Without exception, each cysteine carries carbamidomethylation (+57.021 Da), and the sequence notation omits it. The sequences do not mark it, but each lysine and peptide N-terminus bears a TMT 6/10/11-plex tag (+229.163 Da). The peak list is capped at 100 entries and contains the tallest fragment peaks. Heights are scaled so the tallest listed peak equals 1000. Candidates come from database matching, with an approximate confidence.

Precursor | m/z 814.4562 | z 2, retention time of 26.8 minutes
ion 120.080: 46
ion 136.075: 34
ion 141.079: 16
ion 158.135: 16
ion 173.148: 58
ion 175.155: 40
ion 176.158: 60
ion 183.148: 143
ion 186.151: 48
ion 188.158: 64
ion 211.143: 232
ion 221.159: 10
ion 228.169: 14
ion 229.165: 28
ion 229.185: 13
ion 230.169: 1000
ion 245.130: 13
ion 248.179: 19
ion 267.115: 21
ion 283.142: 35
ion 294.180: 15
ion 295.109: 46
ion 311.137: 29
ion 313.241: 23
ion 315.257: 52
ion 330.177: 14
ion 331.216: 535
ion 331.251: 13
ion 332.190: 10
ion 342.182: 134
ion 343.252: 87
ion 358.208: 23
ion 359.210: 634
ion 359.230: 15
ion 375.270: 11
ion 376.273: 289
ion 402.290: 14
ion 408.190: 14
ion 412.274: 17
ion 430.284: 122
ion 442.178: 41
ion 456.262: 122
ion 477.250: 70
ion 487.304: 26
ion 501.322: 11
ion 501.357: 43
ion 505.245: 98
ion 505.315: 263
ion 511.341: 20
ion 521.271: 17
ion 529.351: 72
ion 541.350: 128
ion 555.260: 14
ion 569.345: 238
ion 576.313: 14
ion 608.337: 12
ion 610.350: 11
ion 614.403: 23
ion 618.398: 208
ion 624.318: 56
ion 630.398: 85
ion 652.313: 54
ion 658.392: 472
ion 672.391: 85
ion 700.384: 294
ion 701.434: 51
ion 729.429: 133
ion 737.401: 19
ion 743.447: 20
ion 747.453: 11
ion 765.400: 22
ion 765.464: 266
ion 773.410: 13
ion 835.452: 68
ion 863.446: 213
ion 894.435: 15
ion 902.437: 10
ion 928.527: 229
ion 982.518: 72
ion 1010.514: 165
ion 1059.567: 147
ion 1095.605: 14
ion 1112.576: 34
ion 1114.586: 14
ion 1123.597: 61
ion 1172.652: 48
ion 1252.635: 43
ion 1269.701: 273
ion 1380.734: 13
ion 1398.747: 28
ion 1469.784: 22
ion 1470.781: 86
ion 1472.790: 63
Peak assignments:
* 120.080 = imm(F)
* 136.075 = imm(Y)
* 183.148 = int(PL-CO)
* 211.143 = int(PL)
* 230.169 = cleaved tag
* 245.130 = int(LM)
* 267.115 = int(MY-CO)
* 283.142 = int(YF-CO)
* 295.109 = int(MY)
* 311.137 = int(YF)
* 331.216 = a1
* 342.182 = int(PLM)
* 359.210 = b1
* 376.273 = y1
* 408.190 = int(LMY)
* 442.178 = int(MYF)
* 456.262 = b2
* 487.304 = y2-H2O
* 505.245 = int(PLMY)
* 505.315 = y2
* 541.350 = a3
* 555.260 = int(LMYF)
* 569.345 = b3
* 618.398 = y3
* 652.313 = int(PLMYF)
* 672.391 = a4
* 700.384 = b4
* 747.453 = y4-H2O
* 765.464 = y4
* 835.452 = a5
* 863.446 = b5
* 928.527 = y5
* 982.518 = a6
* 1010.514 = b6
* 1059.567 = y6
* 1095.605 = a7
* 1123.597 = b7
* 1172.652 = y7
* 1252.635 = b8
* 1269.701 = y8
Candidate peptides:
* EPLMYFIEK: 0.99
Molecular formula: C72[13C]8H124N12[15N]2O19S | Calculated monoisotopic mass: 1626.9097 Da | Mass error: -7.3 ppm | Matched intensity: 74% | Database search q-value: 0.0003 | Precursor neutral mass: 1626.898 Da

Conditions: Enzyme: trypsin. The fragmentation method was HCD.